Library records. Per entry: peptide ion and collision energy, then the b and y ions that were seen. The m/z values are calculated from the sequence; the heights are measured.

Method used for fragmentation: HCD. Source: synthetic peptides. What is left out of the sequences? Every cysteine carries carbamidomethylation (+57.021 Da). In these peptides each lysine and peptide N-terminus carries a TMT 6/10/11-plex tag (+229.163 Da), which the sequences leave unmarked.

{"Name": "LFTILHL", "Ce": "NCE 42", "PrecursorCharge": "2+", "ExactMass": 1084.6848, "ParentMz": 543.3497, "mz": [269.161, 343.254, 382.245, 490.323, 591.370, 704.454, 817.539], "intensity": [57, 34, 3, 35, 100, 43, 11], "ann": ["y2", "b1", "y3", "b2", "b3", "b4", "b5"]}

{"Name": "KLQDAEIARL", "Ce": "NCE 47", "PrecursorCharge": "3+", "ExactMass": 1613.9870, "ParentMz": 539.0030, "mz": [132.102, 288.203, 294.218, 350.760, 359.240, 414.789, 472.302, 507.821, 572.342, 587.428, 601.367, 628.884, 664.403, 672.404, 915.489, 943.598, 1014.635, 1028.573, 1143.677], "intensity": [5, 7, 29, 15, 28, 14, 100, 29, 49, 4, 4, 4, 4, 32, 9, 2, 1, 4, 2], "ann": ["y1", "y2", "b1++", "b2++", "y3", "b3++", "b4++", "b5++", "b6++", "b1", "y5", "b7++", "b8++", "y6", "y8", "b4", "b5", "y9", "b6"]}

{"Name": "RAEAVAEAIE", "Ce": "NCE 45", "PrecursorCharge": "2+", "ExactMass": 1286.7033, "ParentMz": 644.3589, "mz": [148.060, 261.145, 378.732, 386.271, 414.250, 457.308, 478.772, 514.290, 586.351, 657.388, 756.457, 827.494, 956.536, 1027.573], "intensity": [33, 17, 63, 17, 72, 3, 100, 15, 27, 28, 29, 28, 58, 7], "ann": ["y1", "y2", "b5++", "b1", "b6++", "b2", "b7++", "b8++", "b3", "b4", "b5", "b6", "b7", "b8"]}

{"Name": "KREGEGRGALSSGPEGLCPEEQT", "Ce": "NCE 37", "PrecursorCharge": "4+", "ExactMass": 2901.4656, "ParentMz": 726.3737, "mz": [120.066, 248.124, 372.268, 377.167, 436.790, 529.822, 562.993, 582.000, 587.428, 603.262, 614.351, 636.383, 657.365, 676.373, 714.067, 756.954, 763.293, 767.411, 799.762, 842.776, 843.986, 872.497, 885.790, 985.545, 1014.055, 1070.597], "intensity": [8, 8, 2, 2, 2, 6, 3, 13, 1, 12, 5, 1, 42, 100, 67, 1, 2, 39, 1, 23, 1, 3, 10, 6, 24, 10], "ann": ["y1", "y2", "b2++", "y3", "b3++", "b5++", "b12+++", "b13+++", "b1", "y5", "b14+++", "b7++", "b15+++", "b16+++", "b17+++", "b10++", "y6", "b18+++", "b19+++", "b20+++", "b12++", "b13++", "b21+++", "b15++", "b16++", "b17++"]}

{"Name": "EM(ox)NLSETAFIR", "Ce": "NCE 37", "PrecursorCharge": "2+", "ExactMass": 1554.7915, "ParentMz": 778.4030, "mz": [175.119, 288.203, 359.213, 435.271, 506.309, 607.356, 620.291, 733.375, 736.399, 820.407, 823.431, 936.515, 949.450, 1050.558, 1121.535, 1197.593, 1268.603, 1381.687], "intensity": [100, 11, 65, 8, 18, 52, 12, 17, 14, 8, 31, 20, 8, 37, 12, 3, 6, 2], "ann": ["y1", "y2", "b1", "y3", "y4", "y5", "b3", "b4", "y6", "b5", "y7", "y8", "b6", "y9", "b8", "y10", "b9", "b10"]}

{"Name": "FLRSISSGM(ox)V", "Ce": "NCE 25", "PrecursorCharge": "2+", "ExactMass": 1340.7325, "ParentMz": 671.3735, "mz": [118.086, 265.122, 322.143, 377.239, 409.175, 423.774, 467.290, 490.323, 496.207, 510.806, 539.316, 609.291, 612.834, 646.424, 733.456, 846.540, 852.424, 933.572, 965.508, 1077.625], "intensity": [4, 19, 12, 22, 11, 19, 8, 6, 12, 7, 18, 4, 100, 6, 4, 6, 4, 4, 4, 5], "ann": ["y1", "y2", "y3", "b1", "y4", "b5++", "b6++", "b2", "y5", "b7++", "b8++", "y6", "b9++", "b3", "b4", "b5", "y8", "b6", "y9", "b8"]}

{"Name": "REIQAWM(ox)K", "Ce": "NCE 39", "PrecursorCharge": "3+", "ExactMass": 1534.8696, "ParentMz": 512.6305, "mz": [193.639, 258.161, 355.199, 376.276, 378.732, 386.271, 414.250, 507.290, 515.314, 523.311, 580.808, 628.398, 709.390, 756.457, 780.428, 827.494, 1013.573, 1160.608], "intensity": [6, 31, 6, 100, 85, 6, 60, 67, 6, 33, 6, 17, 12, 21, 6, 27, 10, 4], "ann": ["b1++", "b2++", "y3++", "y1", "b4++", "b1", "b5++", "b6++", "b2", "y2", "b7++", "b3", "y3", "b4", "y4", "b5", "b6", "b7"]}

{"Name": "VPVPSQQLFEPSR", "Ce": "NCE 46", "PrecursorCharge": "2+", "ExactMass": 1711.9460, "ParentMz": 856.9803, "mz": [175.119, 262.151, 329.239, 359.204, 426.291, 488.246, 525.360, 635.315, 709.445, 748.399, 837.503, 876.457, 965.562, 1004.516, 1091.548, 1188.601, 1287.669, 1384.722], "intensity": [48, 3, 100, 82, 20, 8, 36, 14, 5, 11, 6, 8, 5, 4, 9, 22, 3, 26], "ann": ["y1", "y2", "b1", "y3", "b2", "y4", "b3", "y5", "b5", "y6", "b6", "y7", "b7", "y8", "y9", "y10", "y11", "y12"]}

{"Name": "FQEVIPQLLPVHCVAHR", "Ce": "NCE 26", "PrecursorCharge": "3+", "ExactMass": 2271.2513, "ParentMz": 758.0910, "mz": [175.119, 312.178, 377.239, 383.215, 390.190, 439.724, 482.283, 488.251, 505.297, 544.793, 601.335, 634.340, 642.314, 713.890, 733.408, 770.432, 779.373, 846.492, 878.441, 884.488, 975.494, 1071.604, 1088.578, 1184.688, 1201.662, 1297.772, 1329.721, 1426.774], "intensity": [9, 2, 3, 3, 14, 2, 4, 22, 4, 6, 1, 26, 11, 10, 54, 1, 14, 100, 5, 2, 95, 20, 14, 9, 7, 5, 2, 11], "ann": ["y1", "y2", "b1", "y3", "y6++", "y7++", "y4", "y8++", "b2", "y9++", "y10++", "b3", "y5", "y12++", "b4", "y13++", "y6", "b5", "y7", "y15++", "y8", "b7", "y9", "b8", "y10", "b9", "y11", "y12"]}

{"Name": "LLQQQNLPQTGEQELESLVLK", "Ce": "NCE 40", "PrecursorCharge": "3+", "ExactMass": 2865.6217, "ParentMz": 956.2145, "mz": [343.254, 376.276, 456.338, 489.360, 584.397, 588.428, 701.512, 712.456, 788.544, 840.514, 917.587, 954.557, 1030.671, 1067.641, 1159.714, 1287.772, 1292.752, 1393.800, 1473.836, 1799.995], "intensity": [27, 92, 33, 81, 37, 52, 16, 27, 30, 32, 21, 100, 12, 89, 6, 4, 11, 4, 4, 2], "ann": ["b1", "y1", "b2", "y2", "b3", "y3", "y4", "b4", "y5", "b5", "y6", "b6", "y7", "b7", "y8", "y9", "b9", "b10", "y11", "y14"]}

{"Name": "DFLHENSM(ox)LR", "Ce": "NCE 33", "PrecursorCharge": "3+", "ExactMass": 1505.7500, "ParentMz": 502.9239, "mz": [175.119, 288.203, 345.197, 371.708, 435.238, 436.229, 451.711, 492.266, 493.251, 522.270, 536.767, 581.787, 605.350, 610.284, 636.313, 742.409, 765.356, 871.451, 902.415], "intensity": [14, 4, 11, 41, 1, 24, 17, 45, 17, 6, 7, 1, 100, 3, 20, 6, 22, 1, 1], "ann": ["y1", "y2", "b1", "b4++", "y3", "b5++", "y7++", "b2", "b6++", "y4", "b7++", "y9++", "b3", "b8++", "y5", "b4", "y6", "b5", "y7"]}

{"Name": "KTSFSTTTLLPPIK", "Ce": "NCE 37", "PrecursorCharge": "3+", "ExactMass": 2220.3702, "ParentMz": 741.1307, "mz": [293.710, 342.236, 376.276, 388.258, 461.792, 489.360, 505.308, 555.832, 586.413, 587.428, 606.355, 656.879, 683.465, 688.476, 713.421, 769.963, 775.508, 796.549, 922.576, 1009.608, 1110.656, 1211.704, 1312.751, 1425.835, 1538.919], "intensity": [16, 32, 39, 3, 4, 10, 8, 15, 54, 12, 32, 70, 100, 1, 29, 7, 1, 7, 2, 2, 3, 2, 6, 5, 3], "ann": ["y3++", "y4++", "y1", "b3++", "b4++", "y2", "b5++", "b6++", "y3", "b1", "b7++", "b8++", "y4", "b2", "b9++", "b10++", "b3", "y5", "b4", "b5", "b6", "b7", "b8", "b9", "b10"]}